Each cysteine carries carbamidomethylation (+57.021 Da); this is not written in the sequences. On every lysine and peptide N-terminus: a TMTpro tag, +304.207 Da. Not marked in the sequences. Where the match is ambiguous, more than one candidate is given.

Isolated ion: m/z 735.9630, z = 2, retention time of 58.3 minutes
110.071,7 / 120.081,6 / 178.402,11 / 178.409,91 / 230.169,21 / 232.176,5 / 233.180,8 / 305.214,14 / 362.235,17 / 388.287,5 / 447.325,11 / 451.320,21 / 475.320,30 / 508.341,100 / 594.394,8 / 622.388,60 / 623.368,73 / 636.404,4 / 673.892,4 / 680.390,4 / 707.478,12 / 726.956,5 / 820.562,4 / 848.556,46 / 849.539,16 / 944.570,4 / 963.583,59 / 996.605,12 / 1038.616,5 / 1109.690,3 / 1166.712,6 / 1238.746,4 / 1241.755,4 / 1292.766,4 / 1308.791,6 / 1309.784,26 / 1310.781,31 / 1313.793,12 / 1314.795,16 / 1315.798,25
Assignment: GLFIIDGK, high, 99%
Elemental formula: C57[13C]14H117N11[15N]4O17
Intensity explained: 61%
Cleavages seen: 6 of 7
Neutral mass: 1469.911 Da
Order not shown by the fragments: none
Peak assignments:
ion	m/z
immonium F	120.08
cleaved tag	305.21
b1	362.24
a2	447.33
y1	451.32
b2	475.32
y2	508.34
a3	594.39
b3	622.39
y3	623.37
p-H2O++	726.96
a5	820.56
b5	848.56
y5	849.54
b6	963.58
y6	996.61
y7	1109.69

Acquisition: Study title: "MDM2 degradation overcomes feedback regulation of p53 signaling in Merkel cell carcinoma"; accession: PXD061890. Organism(s): Homo sapiens. Cells lysed in 8 M urea/EPPS, reduced (TCEP), alkylated (iodoacetamide), methanol-chloroform precipitated, trypsin digested, TMT labelled and fractionated; analysed on Orbitrap Fusion Lumos. The peptides come from proteins digested with trypsin. Instrument used: Orbitrap Fusion Lumos. Fragmentation used: HCD.